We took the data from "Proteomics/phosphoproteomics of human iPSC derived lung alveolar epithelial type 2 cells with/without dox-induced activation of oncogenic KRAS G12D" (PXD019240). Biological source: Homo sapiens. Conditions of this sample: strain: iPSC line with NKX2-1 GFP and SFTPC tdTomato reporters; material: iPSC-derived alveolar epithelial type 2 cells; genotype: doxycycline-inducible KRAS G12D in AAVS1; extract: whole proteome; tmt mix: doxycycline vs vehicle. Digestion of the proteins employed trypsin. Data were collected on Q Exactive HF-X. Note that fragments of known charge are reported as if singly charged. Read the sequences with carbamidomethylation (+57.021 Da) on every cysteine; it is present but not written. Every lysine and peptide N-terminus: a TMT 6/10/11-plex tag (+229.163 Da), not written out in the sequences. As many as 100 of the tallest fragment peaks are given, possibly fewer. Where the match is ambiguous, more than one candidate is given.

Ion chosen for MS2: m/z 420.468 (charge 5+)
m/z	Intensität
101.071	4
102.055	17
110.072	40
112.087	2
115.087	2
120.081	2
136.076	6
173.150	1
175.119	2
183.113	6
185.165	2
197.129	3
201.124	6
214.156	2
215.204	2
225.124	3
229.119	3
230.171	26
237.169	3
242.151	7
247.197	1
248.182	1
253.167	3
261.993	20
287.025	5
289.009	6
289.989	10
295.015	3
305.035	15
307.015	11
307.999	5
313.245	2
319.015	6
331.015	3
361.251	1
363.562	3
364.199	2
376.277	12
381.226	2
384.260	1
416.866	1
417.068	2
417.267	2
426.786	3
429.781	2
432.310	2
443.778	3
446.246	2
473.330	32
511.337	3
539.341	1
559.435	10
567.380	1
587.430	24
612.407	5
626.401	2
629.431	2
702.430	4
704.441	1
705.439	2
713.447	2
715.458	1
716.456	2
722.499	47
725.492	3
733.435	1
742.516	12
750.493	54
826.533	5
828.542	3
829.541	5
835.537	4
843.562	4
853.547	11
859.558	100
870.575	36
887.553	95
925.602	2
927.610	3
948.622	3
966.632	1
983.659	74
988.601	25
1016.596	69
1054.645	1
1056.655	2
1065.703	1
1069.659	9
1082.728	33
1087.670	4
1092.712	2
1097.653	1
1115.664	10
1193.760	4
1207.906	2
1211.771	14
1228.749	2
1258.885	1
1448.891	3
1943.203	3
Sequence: KYHEVLQLRPK, 0.99
Chemical formula: C89[13C]12H167N22[15N]3O22; Theoretical neutral mass: 2097.3031 Da; Cleavages seen: 10 of 10; Source protein: Platelet-derived growth factor C (PDGFC, Q9NRA1); Taxon: Homo sapiens; Order not fixed by the main ion series: none
Marked peaks: a3 859.558, b3 887.553, y6 983.659, b4 1016.596, b2 750.493, a2 722.499, immonium H 110.072, y5 870.575, y7 1082.728, y2 473.330, tag ion 230.171, a4 988.601, b1 587.430, immonium E 102.055, y8 1211.771, y1 376.277, y4 742.516, y5-17 853.547, a1 559.435, b5 1115.664, internal-LQ 242.151, immonium Y 136.076, internal-EV-28 201.124, y3-17 612.407, y8-18 1193.760, a5 1087.670, immonium Q 101.071, y2^2 237.169, y4-17 725.492, internal-EV 229.119, internal-LQLR 511.337, y3 629.431, immonium R-17 112.087, p-17^5 417.068, b6 1228.749, internal-LQ-28 214.156, p-17^5 isotope 417.267, p-18^5 416.866, y6-17 966.632, b5-18 1097.653, y7-17 1065.703